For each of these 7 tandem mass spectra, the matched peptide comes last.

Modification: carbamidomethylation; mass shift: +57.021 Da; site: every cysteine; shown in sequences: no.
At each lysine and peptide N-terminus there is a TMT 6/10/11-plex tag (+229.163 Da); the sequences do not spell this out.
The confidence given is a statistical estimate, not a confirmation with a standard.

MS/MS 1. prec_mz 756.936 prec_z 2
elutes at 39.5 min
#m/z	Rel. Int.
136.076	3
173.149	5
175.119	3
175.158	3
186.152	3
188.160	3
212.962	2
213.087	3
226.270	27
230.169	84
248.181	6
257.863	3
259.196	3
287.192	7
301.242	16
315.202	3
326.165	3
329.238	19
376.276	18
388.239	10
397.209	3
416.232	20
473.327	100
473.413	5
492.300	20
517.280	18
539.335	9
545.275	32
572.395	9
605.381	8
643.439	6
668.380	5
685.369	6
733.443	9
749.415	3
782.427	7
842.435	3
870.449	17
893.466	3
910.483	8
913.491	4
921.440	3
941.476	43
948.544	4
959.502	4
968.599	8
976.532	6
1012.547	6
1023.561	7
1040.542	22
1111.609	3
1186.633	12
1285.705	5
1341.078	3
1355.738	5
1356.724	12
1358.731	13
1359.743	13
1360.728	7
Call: GEEPDIAVPK
How sure: 0.99
Modified residues: only the fixed ones
Calculated monoisotopic mass: 1511.8601 Da
From protein: Coiled-coil domain-containing protein 137 (CCDC137, Q6PK04)
Residues: 104-113
Observed mass: 1511.857 Da
Peak identities: 376.276 -> y1 | 473.327 -> y2 | 572.395 -> y3 | 643.439 -> y4 | 968.599 -> y7 | 287.192 -> b1 | 416.232 -> b2 | 545.275 -> b3 | 870.449 -> b6 | 941.476 -> b7 | 1040.542 -> b8 | 259.196 -> a1 | 388.239 -> a2 | 517.280 -> a3 | 1012.547 -> a8 | 213.087 -> int PD | 397.209 -> int PDIA | 230.169 -> whole tag

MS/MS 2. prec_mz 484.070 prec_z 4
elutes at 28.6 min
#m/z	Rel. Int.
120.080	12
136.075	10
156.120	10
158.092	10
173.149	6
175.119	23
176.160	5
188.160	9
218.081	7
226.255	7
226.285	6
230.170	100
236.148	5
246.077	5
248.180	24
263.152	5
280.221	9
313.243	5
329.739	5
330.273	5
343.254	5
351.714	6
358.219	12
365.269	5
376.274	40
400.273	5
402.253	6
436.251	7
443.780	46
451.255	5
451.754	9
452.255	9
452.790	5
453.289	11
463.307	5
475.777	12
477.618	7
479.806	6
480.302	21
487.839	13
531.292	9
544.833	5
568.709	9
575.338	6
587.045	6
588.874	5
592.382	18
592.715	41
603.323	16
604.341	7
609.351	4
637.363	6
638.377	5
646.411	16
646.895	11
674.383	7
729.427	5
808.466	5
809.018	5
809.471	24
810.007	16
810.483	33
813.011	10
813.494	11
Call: KAVSDQLKK
How sure: 0.90
Modified residues: only the fixed ones
Calculated monoisotopic mass: 1932.2543 Da
From protein: Helicase-like transcription factor (HLTF, Q14527)
Residues: 158-166
Observed mass: 1932.251 Da
Peak identities: 376.274 -> y1 | 487.839 -> y4^2 | 588.874 -> y6^2 | 329.739 -> b2^2 | 480.302 -> b5^2 | 479.806 -> parent-NH3^4 | 230.170 -> whole tag

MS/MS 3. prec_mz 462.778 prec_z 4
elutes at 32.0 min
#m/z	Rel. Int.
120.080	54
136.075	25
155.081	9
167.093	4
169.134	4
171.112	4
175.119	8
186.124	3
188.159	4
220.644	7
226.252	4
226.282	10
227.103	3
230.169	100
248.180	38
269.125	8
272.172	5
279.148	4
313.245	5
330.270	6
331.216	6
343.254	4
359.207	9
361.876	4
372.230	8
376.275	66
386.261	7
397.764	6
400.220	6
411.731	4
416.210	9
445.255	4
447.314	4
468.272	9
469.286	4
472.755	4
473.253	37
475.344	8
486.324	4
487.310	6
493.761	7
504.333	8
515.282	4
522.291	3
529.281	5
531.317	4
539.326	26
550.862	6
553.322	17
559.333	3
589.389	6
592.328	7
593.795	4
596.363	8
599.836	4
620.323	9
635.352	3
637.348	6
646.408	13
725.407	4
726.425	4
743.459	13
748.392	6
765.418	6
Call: ENFQKPGNVK
How sure: 0.99
Modified residues: only the fixed ones
Calculated monoisotopic mass: 1847.0874 Da
From protein: MICOS complex subunit MIC26 (APOO, Q9BUR5)
Residues: 183-192
Observed mass: 1847.083 Da
Peak identities: 376.275 -> y1 | 475.344 -> y2 | 589.389 -> y3 | 646.408 -> y4 | 743.459 -> y5 | 372.230 -> y5^2 | 550.862 -> y6^2 | 473.253 -> b2 | 620.323 -> b3 | 553.322 -> b5^2 | 331.216 -> a1 | 445.255 -> a2 | 592.328 -> a3 | 269.125 -> int PGN | 120.080 -> imm F | 230.169 -> whole tag

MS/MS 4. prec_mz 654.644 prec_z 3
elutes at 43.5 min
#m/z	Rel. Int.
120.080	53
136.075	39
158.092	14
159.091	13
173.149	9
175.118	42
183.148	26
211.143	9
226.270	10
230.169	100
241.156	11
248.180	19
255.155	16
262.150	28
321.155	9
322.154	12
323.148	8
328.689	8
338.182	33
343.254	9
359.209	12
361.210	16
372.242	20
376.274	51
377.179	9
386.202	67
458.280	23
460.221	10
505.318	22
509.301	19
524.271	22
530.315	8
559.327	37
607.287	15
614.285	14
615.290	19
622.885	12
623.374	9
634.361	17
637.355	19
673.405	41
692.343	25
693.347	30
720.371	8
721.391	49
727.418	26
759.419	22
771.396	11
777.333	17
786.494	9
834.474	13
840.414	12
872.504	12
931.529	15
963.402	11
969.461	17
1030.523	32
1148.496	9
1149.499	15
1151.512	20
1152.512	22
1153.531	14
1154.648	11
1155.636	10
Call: AAHFDVEWGVEDDSR
How sure: 0.99
Modified residues: only the fixed ones
Calculated monoisotopic mass: 1960.9118 Da
From protein: Chromodomain-helicase-DNA-binding protein 2 (CHD2, O14647)
Residues: 1254-1268
Observed mass: 1960.910 Da
Peak identities: 175.118 -> y1 | 262.150 -> y2 | 377.179 -> y3 | 777.333 -> y7 | 963.402 -> y8 | 372.242 -> b2 | 509.301 -> b3 | 255.155 -> b3^2 | 328.689 -> b4^2 | 771.396 -> b5 | 386.202 -> b5^2 | 158.092 -> y1-NH3 | 120.080 -> imm F | 159.091 -> imm W | 230.169 -> whole tag

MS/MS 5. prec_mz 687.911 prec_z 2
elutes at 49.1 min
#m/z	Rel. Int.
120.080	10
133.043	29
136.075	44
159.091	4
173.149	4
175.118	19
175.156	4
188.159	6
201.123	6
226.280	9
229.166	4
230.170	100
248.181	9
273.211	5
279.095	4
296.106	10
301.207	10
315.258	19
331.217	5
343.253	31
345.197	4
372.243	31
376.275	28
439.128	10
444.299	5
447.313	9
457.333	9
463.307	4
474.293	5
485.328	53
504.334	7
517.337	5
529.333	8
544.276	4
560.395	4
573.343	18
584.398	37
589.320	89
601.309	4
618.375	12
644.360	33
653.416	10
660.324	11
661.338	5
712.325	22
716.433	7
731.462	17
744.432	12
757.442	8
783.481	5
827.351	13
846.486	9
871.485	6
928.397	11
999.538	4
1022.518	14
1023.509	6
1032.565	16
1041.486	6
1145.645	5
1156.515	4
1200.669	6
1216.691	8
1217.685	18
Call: LWDLNQK
How sure: 0.99
Modified residues: only the fixed ones
Calculated monoisotopic mass: 1373.8073 Da
From protein: Apoptotic protease-activating factor 1 (APAF1, O14727)
Residues: 727-733
Observed mass: 1373.807 Da
Peak identities: 376.275 -> y1 | 504.334 -> y2 | 618.375 -> y3 | 731.462 -> y4 | 846.486 -> y5 | 1032.565 -> y6 | 343.253 -> b1 | 529.333 -> b2 | 644.360 -> b3 | 757.442 -> b4 | 871.485 -> b5 | 999.538 -> b6 | 315.258 -> a1 | 159.091 -> imm W | 230.170 -> whole tag

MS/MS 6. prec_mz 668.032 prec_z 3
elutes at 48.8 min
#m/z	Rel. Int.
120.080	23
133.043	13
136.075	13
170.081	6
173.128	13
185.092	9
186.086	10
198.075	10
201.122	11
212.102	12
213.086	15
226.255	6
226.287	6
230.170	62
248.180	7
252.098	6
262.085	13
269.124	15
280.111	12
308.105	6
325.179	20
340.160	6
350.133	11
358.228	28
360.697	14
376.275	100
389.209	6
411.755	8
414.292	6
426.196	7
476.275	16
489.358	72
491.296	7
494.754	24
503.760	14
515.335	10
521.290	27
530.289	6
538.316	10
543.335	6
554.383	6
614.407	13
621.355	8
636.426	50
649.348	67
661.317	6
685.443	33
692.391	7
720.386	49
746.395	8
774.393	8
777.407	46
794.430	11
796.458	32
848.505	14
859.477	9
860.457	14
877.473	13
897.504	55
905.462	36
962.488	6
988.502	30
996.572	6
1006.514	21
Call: QYQAGQTVTCFLK
How sure: 0.99
Modified residues: only the fixed ones
Calculated monoisotopic mass: 2001.0759 Da
From protein: Protein RRP5 homolog (PDCD11, Q14690)
Residues: 1145-1157
Observed mass: 2001.074 Da
Peak identities: 376.275 -> y1 | 489.358 -> y2 | 636.426 -> y3 | 796.458 -> y4 | 897.504 -> y5 | 996.572 -> y6 | 358.228 -> b1 | 521.290 -> b2 | 649.348 -> b3 | 720.386 -> b4 | 777.407 -> b5 | 905.462 -> b6 | 1006.514 -> b7 | 988.502 -> b7-H2O | 621.355 -> a3 | 692.391 -> a4 | 877.473 -> a6 | 173.128 -> int TV-CO | 186.086 -> int GQ | 201.122 -> int TV | 262.085 -> int TC | 280.111 -> int CF-CO | 308.105 -> int CF | 120.080 -> imm F | 133.043 -> imm C(cam) | 136.075 -> imm Y | 230.170 -> whole tag

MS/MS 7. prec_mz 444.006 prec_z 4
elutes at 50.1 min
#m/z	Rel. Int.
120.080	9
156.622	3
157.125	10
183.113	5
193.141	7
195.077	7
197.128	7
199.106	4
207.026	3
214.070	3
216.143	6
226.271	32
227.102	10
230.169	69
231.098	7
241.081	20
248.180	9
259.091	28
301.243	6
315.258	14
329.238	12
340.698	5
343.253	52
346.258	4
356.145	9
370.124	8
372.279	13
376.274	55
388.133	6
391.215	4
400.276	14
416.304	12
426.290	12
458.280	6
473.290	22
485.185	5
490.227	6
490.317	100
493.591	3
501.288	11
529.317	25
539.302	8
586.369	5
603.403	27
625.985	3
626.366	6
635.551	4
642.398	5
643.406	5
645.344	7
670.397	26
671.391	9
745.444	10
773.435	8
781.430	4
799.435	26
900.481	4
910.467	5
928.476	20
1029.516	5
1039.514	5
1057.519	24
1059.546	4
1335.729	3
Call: LTPEEEEILNK
How sure: 0.99
Modified residues: only the fixed ones
Calculated monoisotopic mass: 1771.9973 Da
From protein: Small ribosomal subunit protein eS8 (RPS8, P62241)
Residues: 129-139
Observed mass: 1771.995 Da
Peak identities: 376.274 -> y1 | 490.317 -> y2 | 603.403 -> y3 | 343.253 -> b1 | 670.397 -> b4 | 799.435 -> b5 | 928.476 -> b6 | 1057.519 -> b7 | 473.290 -> y2-NH3 | 586.369 -> y3-NH3 | 426.290 -> b2-H2O | 781.430 -> b5-H2O | 910.467 -> b6-H2O | 1039.514 -> b7-H2O | 315.258 -> a1 | 416.304 -> a2 | 642.398 -> a4 | 900.481 -> a6 | 199.106 -> int TP | 227.102 -> int PE | 231.098 -> int EE-CO | 241.081 -> int EE-H2O | 259.091 -> int EE | 356.145 -> int PEE | 370.124 -> int EEE-H2O | 388.133 -> int EEE | 485.185 -> int PEEE | 230.169 -> whole tag

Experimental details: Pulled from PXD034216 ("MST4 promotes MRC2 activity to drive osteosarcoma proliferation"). This sample is of Homo sapiens origin. Conditions of this sample: strain: SaOS-2; material: osteosarcoma cells; tmt mix: MST4 overexpression and empty vector control, three replicates each. Cleavage enzyme: trypsin. The measurements used Orbitrap Fusion as the mass spectrometer and HCD for fragmentation.